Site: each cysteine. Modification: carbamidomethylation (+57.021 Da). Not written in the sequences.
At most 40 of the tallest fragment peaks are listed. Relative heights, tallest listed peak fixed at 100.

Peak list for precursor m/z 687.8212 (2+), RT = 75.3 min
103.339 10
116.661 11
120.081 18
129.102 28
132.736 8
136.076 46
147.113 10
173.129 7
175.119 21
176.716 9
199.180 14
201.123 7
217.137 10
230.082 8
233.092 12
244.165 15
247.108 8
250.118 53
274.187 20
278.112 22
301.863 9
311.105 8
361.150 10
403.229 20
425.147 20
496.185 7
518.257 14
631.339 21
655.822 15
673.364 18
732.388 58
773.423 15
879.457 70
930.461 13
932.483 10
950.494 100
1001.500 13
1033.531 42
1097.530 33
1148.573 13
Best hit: NYM(ox)AFTLDEVR
Confidence: very strong
Could also be: n/a
Precursor error: -0.5 ppm
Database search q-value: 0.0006
Stretches of unproven order: N1-Y2
Interpreted peaks: 120.08 (imm(F)), 136.08 (imm(Y)), 175.12 (y1), 250.12 (a2), 274.19 (y2), 278.11 (b2), 311.11 (internal-YM(ox)), 361.15 (b3-CH4SO), 403.23 (y3), 425.15 (b3), 496.19 (b4), 518.26 (y4), 631.34 (y5), 655.82 (parent-CH4SO^2), 732.39 (y6), 879.46 (y7), 932.48 (y8-H2O), 950.49 (y8), 1033.53 (y9-CH4SO), 1097.53 (y9)

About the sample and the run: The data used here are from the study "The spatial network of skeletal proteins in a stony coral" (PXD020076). Source organism: Stylophora pistillata. The study maps spatial protein–protein interactions among the organic matrix proteins embedded in the skeleton of the stony coral Stylophora pistillata. Cleaned, powdered skeleton was chemically cross-linked with BS3, then decalcified in EDTA, giving EDTA-soluble and EDTA-insoluble protein fractions. Cross-linked peptides were identified by tandem mass spectrometry to build interaction networks. The enzyme used for digestion was trypsin. Acquisition instrument: Q Exactive HF.